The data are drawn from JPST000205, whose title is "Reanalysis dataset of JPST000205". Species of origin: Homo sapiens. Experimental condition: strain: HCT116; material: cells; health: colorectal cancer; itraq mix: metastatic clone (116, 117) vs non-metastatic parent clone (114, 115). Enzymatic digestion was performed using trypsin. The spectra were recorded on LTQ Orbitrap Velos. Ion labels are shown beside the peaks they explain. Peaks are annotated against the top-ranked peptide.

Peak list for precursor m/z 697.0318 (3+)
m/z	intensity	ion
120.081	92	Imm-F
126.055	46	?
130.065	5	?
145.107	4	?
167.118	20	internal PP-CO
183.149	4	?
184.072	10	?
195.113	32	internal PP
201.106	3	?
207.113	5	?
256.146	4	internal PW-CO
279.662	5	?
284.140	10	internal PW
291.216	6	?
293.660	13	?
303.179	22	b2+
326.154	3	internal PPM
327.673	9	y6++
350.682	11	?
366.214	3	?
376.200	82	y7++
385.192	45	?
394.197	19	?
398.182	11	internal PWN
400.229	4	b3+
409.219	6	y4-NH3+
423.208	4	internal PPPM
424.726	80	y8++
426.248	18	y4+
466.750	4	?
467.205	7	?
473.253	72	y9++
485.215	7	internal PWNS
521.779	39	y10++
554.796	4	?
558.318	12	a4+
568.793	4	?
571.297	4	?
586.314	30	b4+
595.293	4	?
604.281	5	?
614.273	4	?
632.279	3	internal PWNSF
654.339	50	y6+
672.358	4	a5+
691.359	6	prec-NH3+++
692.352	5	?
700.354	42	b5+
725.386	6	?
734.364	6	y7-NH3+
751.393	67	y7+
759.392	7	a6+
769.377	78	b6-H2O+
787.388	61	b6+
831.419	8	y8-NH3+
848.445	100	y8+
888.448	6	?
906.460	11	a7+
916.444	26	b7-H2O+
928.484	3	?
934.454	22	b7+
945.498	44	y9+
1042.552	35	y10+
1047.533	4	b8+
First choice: [iTRAQ4plex]-SAPWNSFLPPPPPMPGPR
P(correct): 99%
PTMs: an iTRAQ 4-plex tag on the N-terminus
Molecular formula: C96[13C]3H145N24[15N]O23S
Calculated monoisotopic mass: 2088.0737 Da
Share of listed intensity explained: 83%
Cleavages seen: 12 of 17
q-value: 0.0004
Taxon: Homo sapiens
Observed mass: 2088.074 Da